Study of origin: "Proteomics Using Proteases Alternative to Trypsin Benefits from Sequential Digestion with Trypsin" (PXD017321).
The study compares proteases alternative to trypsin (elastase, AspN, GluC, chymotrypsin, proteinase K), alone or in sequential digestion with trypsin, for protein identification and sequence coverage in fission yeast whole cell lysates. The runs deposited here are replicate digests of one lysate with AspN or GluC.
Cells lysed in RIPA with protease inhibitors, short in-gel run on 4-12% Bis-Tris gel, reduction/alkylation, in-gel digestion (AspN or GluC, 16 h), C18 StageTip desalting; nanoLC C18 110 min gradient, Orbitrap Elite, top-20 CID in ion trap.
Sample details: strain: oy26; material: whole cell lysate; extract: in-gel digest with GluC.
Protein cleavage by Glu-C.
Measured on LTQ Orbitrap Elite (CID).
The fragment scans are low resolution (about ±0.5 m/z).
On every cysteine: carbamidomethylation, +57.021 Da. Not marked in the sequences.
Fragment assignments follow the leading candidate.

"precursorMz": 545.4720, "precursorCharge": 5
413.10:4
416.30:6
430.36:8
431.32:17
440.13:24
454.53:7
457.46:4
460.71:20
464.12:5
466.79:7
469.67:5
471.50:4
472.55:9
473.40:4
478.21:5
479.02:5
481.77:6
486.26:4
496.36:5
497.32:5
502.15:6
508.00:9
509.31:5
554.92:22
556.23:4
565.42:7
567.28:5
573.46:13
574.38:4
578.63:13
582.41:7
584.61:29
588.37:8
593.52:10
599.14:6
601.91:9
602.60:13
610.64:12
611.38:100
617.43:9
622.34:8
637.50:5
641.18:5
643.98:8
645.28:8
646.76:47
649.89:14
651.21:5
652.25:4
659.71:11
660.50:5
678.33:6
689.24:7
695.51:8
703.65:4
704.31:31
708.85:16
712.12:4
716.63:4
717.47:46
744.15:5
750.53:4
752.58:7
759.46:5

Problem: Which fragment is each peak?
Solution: 622.34 = y6 | 646.76 = y12^2 | 704.31 = y13^2 | 440.13 = b13^3 or y8^2 | 659.71 = b13^2 or y19^3

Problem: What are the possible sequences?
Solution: [Acetyl]-SSKDISSKSPSGNDALNDKKGTKTSE
Confidence: 99%
Other contenders: n/a

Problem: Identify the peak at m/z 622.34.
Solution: The ion observed at m/z 622.34 is y6. It represents the last 6 residues (GTKTSE), charge 1+.

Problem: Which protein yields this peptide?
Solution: 26S proteasome regulatory subunit rpn1 (rpn1, P87048), residues 2 to 27.

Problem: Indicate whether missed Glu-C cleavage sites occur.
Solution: No missed sites.